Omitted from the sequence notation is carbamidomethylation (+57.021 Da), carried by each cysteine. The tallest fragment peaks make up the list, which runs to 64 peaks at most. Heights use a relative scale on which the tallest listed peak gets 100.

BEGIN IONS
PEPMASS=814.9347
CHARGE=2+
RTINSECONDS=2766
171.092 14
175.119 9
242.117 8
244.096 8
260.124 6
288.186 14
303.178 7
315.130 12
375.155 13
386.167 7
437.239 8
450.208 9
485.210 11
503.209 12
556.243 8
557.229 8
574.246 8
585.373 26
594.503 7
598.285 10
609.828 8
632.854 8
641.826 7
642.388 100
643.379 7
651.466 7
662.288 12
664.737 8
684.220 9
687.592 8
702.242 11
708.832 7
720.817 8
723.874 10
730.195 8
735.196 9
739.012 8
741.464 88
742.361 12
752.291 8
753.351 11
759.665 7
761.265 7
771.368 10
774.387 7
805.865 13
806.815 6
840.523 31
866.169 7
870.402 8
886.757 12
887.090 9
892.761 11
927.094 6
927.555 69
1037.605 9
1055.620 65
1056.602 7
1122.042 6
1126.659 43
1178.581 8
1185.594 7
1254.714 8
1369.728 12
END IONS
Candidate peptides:
* STADQAQSVVGPSILR, probability 99%
Elemental formula: C68H117N21O25
Calculated monoisotopic mass: 1627.8529 Da
Share of listed intensity explained: 59%
From protein: Chorein N-terminal domain-containing protein (TGME49_291180, S8F0C5)
Protein positions: 3225-3240
Species: Toxoplasma gondii
Order not shown by the fragments: S1-A3, P12-L15
What each peak is: 175.119 y1, 242.117 b3-H2O, 260.124 b3, 315.130 int ADQ, 375.155 b4, 386.167 int ADQA, 503.209 b5, 556.243 b6-H2O, 557.229 b6-NH3, 574.246 b6, 585.373 y5, 642.388 y6, 741.464 y7, 840.523 y8, 870.402 b9-H2O, 927.555 y9, 1037.605 y10-H2O, 1055.620 y10, 1126.659 y11, 1254.714 y12, 1369.728 y13

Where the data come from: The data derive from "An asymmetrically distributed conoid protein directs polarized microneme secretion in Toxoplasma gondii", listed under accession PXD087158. The material is from Toxoplasma gondii ME49. For digestion, trypsin was used.